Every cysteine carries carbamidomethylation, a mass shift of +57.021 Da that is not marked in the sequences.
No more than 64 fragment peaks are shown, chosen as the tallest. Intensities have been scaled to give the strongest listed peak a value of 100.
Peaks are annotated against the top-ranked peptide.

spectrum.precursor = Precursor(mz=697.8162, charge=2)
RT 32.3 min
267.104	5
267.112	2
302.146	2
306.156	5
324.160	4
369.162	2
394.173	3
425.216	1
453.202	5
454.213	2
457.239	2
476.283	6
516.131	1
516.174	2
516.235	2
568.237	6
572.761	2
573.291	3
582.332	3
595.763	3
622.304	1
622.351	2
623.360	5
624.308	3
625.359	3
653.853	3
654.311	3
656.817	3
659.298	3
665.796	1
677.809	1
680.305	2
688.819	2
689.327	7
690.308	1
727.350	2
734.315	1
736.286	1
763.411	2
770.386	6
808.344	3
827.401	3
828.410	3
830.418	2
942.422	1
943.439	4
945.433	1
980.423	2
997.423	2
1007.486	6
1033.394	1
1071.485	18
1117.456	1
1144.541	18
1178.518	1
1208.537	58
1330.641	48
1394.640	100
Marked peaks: 306.156 is b3-H2O, 324.160 is b3, 425.216 is a4, 453.202 is b4, 476.283 is y4, 568.237 is b5, 595.763 is y10-H2O++, 622.304 is y11-CH4SO++, 623.360 is y5, 654.311 is y11++, 688.819 is precursor-H2O++, 763.411 is y7-CH4SO, 770.386 is y6, 827.401 is y7, 942.422 is y8, 1071.485 is y9, 1144.541 is y10-CH4SO, 1208.537 is y10, 1394.640 is precursor
Likeliest peptide: SVHEDGM(ox)FLTSR [highly likely]
Mods: oxidation on M7; Molecular formula: C58H91N17O21S; Calculated monoisotopic mass: 1393.6296 Da; Mass error: -8.4 ppm; Matched intensity: 64%; Bond coverage: 8 of 11; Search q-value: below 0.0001; From protein: Large ribosomal subunit protein uL16 (rplP, A5FMZ3); Protein positions: 36-47; Protein's organism: Flavobacterium johnsoniae; Neutral mass: 1393.618 Da

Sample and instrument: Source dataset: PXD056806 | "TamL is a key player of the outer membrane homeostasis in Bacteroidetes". Sample: Flavobacterium johnsoniae. The sample: medium: CYE medium. The protease used was trypsin. Spectrometer: timsTOF Pro.